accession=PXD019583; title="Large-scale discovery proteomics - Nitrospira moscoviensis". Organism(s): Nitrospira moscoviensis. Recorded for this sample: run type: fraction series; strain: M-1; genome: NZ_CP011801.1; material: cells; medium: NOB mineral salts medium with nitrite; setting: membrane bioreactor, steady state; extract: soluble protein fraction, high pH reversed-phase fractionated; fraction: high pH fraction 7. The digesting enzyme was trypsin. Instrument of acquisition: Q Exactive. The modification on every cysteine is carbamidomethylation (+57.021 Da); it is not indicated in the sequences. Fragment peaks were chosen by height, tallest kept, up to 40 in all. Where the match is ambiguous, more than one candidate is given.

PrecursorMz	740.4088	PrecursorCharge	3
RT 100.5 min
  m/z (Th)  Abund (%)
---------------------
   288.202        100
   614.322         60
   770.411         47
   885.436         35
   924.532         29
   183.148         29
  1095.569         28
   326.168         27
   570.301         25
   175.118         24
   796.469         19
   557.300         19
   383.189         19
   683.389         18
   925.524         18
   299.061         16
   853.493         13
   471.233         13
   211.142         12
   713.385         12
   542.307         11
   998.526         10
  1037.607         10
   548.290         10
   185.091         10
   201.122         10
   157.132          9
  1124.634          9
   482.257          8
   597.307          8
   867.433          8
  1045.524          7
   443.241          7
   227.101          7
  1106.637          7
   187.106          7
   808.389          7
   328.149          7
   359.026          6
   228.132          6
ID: GLYHVLLGALSPLDGVGPGDIR 0.99
PTMs: none | Precursor error: -2.9 ppm | Matched intensity: 87% | Precursor neutral mass: 2218.205 Da | Order taken from the database: G1-H4, P18-D20
Peak identities:
y1+: 175.118
internal-PL-CO: 183.148
internal-SP: 185.091
internal-LS: 201.122
internal-PL: 211.142
y2+: 288.202
internal-PLD: 326.168
internal-PLDG: 383.189
a4+: 443.241
b4+: 471.233
internal-PLDGV: 482.257
a5+: 542.307
y11++: 548.290
y5+: 557.300
b5+: 570.301
y6+: 614.322
b6+: 683.389
y7+: 713.385
y8+: 770.411
b7+: 796.469
b8+: 853.493
y9-H2O+: 867.433
y9+: 885.436
b9+: 924.532
y10+: 998.526
b10+: 1037.607
y11+: 1095.569
b11-H2O+: 1106.637
b11+: 1124.634